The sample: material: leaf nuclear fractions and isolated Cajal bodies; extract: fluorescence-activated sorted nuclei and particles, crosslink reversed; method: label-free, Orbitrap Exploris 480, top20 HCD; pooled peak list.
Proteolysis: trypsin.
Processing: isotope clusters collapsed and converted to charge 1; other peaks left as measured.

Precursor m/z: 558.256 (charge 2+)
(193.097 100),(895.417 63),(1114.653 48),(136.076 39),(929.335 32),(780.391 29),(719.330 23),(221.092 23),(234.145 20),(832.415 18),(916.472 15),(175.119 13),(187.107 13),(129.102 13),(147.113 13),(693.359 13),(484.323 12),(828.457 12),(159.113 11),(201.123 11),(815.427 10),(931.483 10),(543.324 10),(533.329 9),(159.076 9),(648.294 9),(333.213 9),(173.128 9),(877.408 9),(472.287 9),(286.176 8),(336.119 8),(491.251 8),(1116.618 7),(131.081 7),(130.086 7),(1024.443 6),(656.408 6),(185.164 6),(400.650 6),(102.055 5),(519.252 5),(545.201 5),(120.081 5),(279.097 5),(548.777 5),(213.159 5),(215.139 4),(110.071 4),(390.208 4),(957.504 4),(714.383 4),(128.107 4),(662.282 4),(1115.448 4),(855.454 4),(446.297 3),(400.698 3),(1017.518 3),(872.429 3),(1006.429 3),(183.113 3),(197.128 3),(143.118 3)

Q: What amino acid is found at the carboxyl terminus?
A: K = lysine.

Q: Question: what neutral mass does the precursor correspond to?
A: The expression (m/z − 1.00728) × 2 evaluates to 1114.497 Da.

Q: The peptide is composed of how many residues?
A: Peptide length = 10 residues.

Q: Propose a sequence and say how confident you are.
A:
* GYDSC[+57.0215]SLVSK, confident

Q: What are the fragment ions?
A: {"147.11": "y1", "234.15": "y2", "333.21": "y3", "446.30": "y4", "533.33": "y5", "693.36": "y6", "780.39": "y7", "895.42": "y8", "221.09": "b2", "336.12": "b3", "129.10": "y1-H2O", "130.09": "y1-NH3", "877.41": "y8-H2O", "193.10": "a2", "159.11": "int(VS-CO)", "173.13": "int(SL-CO)", "183.11": "int(SL-H2O)", "185.16": "int(LV-CO)", "187.11": "int(VS)", "201.12": "int(SL)", "213.16": "int(LV)", "279.10": "int(YD)", "136.08": "immonium Y"}

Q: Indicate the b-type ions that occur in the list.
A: b2 and b3.

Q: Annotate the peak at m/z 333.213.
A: The signal at m/z 333.213 is annotated y3: the last 3 residues (VSK), charge 1+.